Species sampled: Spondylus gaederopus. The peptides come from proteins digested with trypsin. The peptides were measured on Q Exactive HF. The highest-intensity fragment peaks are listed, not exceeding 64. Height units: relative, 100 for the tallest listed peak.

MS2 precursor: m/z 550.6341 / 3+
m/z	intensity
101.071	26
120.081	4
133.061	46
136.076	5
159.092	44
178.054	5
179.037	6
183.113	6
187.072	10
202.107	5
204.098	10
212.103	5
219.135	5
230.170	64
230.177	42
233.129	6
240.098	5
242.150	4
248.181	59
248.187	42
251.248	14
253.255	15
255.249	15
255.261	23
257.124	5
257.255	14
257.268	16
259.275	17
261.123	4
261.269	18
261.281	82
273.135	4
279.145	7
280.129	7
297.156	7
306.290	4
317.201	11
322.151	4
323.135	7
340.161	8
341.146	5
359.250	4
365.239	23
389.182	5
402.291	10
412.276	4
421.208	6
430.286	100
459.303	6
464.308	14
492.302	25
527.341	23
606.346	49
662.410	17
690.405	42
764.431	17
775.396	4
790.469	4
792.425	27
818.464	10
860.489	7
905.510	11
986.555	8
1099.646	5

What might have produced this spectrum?
1) (tmt)-YVNWIQQTIAAN (prob. 0.99)

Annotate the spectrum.
  101.071 imm Q
  133.061 y(1)
  136.076 imm Y
  159.092 imm W
  187.072 y(2)-NH3
  204.098 y(2)
  230.170 whole tag
  257.124 y(3)-H2O
  365.239 a(1)
  464.308 a(2)
  492.302 b(2)
  606.346 b(3)
  764.431 a(4)
  775.396 b(4)-NH3
  792.425 b(4)
  905.510 b(5)

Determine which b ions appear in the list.
b2, b3, b4 and b5.

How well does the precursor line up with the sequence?
That is an error of +1.7 ppm, since the calculated m/z is 550.6331.